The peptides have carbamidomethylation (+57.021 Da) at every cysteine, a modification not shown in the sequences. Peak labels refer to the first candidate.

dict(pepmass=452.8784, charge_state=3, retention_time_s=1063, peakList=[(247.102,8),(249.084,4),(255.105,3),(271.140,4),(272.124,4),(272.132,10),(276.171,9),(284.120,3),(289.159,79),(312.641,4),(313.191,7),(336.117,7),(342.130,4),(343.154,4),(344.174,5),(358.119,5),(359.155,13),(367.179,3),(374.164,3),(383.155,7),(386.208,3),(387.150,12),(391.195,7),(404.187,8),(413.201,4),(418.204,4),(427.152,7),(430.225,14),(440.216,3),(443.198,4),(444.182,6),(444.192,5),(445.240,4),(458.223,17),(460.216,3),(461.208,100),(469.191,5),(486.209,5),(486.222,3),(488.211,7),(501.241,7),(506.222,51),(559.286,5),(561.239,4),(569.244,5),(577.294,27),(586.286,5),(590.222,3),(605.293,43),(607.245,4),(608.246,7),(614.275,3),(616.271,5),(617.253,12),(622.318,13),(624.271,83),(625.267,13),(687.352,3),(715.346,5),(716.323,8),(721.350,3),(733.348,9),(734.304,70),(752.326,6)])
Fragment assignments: 272.132 -> y2-NH3, 276.171 -> b2, 289.159 -> y2, 312.641 -> y5 2+, 336.117 -> internal YGD, 359.155 -> internal KDD, 367.179 -> b6 2+, 374.164 -> b3-NH3, 391.195 -> b3, 404.187 -> y3, 443.198 -> y4-H2O, 444.182 -> y4-NH3, 458.223 -> internal KDDV, 461.208 -> y4, 488.211 -> b4-H2O, 506.222 -> b4, 577.294 -> a5, 605.293 -> b5, 607.245 -> y5-NH3, 624.271 -> y5, 715.346 -> b6-H2O, 716.323 -> b6-NH3, 733.348 -> b6, 752.326 -> y6
Sequences that fit:
- FKDDVQYGDNR 99%
Elemental formula: C58H85N17O21
Precursor mass error: +2.0 ppm
Share of listed intensity explained: 64%
Protein: TonB dependent receptor (CCNA_03615, A0A0H3CDK2)
Location: 567-577
Taxon: Caulobacter vibrioides
Neutral mass: 1355.613 Da

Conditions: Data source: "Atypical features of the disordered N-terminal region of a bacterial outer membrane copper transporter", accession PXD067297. The sample analysed here came from Caulobacter vibrioides NA1000. The sample: strain: NA1000; medium: PYE. Proteolytic enzyme: trypsin. The instrument was timsTOF Pro.